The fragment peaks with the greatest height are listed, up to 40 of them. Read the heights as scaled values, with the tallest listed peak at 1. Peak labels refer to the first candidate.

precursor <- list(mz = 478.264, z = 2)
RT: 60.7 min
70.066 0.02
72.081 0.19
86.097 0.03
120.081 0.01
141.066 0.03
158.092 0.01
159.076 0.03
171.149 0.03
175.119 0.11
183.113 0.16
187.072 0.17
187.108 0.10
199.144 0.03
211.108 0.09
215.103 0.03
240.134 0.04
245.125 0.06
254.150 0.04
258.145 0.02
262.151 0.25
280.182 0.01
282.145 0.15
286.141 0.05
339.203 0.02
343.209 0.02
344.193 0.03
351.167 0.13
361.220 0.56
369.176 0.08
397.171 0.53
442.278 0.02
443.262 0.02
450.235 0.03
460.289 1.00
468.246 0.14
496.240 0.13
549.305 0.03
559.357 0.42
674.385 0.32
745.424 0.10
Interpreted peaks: 72.081: imm(V) | 158.092: y_1-17 | 159.076: AD-28 internal | 171.149: VV-28 internal | 175.119: y_1 | 183.113: a_2 | 187.072: AD internal | 187.108: VS internal | 199.144: VV internal | 211.108: b_2 | 215.103: DV internal | 245.125: y_2-17 | 254.150: a_3 | 262.151: y_2 | 280.182: y_5^2 | 282.145: b_3 | 286.141: VAD internal | 343.209: y_3-18 | 344.193: y_3-17 | 361.220: y_3 | 369.176: a_4 | 397.171: b_4 | 442.278: y_4-18 | 443.262: y_4-17 | 460.289: y_4 | 468.246: a_5 | 496.240: b_5 | 559.357: y_5 | 674.385: y_6 | 745.424: y_7
Top hit: [Gln->pyro-Glu]-QVADVVVSR
Confidence in the match: confident, 99%
Mods: cyclisation to pyroglutamate on the N-terminus
Formula: C41H70N12O14
Calculated monoisotopic mass: 954.5134 Da
Explained intensity: 93%
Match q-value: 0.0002
From protein: Fatty acid synthase (FASN, P49327)
Location: 1074-1082
Protein's organism: Homo sapiens
Neutral mass: 954.513 Da

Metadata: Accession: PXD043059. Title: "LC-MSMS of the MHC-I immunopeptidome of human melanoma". The sample derives from Homo sapiens. Conditions of this sample: extract: MHC class I immunoprecipitated peptides. Was there a digestion step? No, the peptides were measured without protease treatment. Run on orbitrap.